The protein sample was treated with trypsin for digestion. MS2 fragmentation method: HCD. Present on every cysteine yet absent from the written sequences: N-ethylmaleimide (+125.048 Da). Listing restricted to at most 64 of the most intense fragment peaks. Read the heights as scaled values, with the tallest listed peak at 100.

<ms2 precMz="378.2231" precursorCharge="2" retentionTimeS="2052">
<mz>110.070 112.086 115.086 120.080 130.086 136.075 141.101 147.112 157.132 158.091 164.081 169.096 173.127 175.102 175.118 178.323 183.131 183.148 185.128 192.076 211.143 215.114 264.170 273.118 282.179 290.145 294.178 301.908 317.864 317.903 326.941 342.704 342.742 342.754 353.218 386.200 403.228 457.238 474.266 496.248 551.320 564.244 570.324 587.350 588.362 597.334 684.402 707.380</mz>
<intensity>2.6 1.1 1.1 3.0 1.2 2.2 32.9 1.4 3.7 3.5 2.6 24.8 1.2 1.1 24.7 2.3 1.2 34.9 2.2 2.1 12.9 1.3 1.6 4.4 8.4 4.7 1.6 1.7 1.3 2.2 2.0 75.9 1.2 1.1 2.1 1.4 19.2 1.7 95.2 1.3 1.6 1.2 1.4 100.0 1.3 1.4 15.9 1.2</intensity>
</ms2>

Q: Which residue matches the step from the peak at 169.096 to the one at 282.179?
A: A gap of 113.083 fits leucine or isoleucine (L/I), residue mass 113.084.

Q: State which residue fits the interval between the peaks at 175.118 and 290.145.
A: Measured gap 115.027 versus residue mass 115.027: a match to aspartate (D).

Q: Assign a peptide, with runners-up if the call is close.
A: APLALDR [very high, 99%]

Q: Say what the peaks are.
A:
y1	175.118
y2	290.145
y3	403.228
y4	474.266
y5	587.350
y5 2+	294.178
y6	684.402
y6 2+	342.704
b2	169.096
b3	282.179
b4	353.218
y1-NH3	158.091
y2-NH3	273.118
y3-NH3	386.200
y4-NH3	457.238
y5-NH3	570.324
b3-H2O	264.170
a2	141.101
internal-LA-CO	157.132
internal-PL-CO	183.148
internal-LA	185.128
internal-PL	211.143
Imm-R-NH3	112.086

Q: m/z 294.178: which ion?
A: m/z 294.178, ion y5 2+, the last 5 residues (LALDR), charge 2+.